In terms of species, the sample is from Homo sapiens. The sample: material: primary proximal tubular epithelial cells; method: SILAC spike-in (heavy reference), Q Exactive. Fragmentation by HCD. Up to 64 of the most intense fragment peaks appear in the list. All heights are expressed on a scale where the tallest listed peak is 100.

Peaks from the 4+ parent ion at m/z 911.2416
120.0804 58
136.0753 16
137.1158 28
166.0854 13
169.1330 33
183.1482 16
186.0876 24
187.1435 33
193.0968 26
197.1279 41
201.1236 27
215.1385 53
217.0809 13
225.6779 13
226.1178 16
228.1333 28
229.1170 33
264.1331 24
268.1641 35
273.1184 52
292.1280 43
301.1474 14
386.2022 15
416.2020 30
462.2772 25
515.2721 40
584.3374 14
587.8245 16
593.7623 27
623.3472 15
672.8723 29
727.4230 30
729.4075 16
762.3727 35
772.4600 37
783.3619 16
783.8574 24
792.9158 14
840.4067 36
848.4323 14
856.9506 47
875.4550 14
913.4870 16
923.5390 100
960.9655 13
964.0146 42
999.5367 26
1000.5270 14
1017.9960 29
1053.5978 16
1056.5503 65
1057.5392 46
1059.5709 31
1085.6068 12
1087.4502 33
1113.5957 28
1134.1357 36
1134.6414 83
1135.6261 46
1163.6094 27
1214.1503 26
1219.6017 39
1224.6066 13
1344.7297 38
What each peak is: 772.4600 y7; 792.9158 y14^2; 856.9506 y15^2 +Q; 913.4870 y16^2 +I; 964.0146 y17^2 +T; 999.5367 y18^2 +A; 1056.5503 y19^2 +N; 1163.6094 y21^2 +TL; 1214.1503 y22^2 +T; 215.1385 b2 +LT; 584.3374 b6; 201.1236 y2-17; 848.4323 y15-17^2; 197.1279 b2-18; 268.1641 b3-18; 187.1435 a2; 301.1474 internal TAQ; 386.2022 internal QVAS
Peptide: LTAQVASLTSELTTLNATIQQQDQELAGLKQQAK isolated at M+1, fairly high
Elemental formula: C155H266N44O56 | Theoretical neutral mass: 3639.9319 Da | Bonds covered: 11 of 33 | From protein: Nuclear mitotic apparatus protein 1 (NUMA1, Q14980) | Protein positions: 496-529 | Organism: Homo sapiens | Neutral mass: 3640.937 Da (M+1 peak)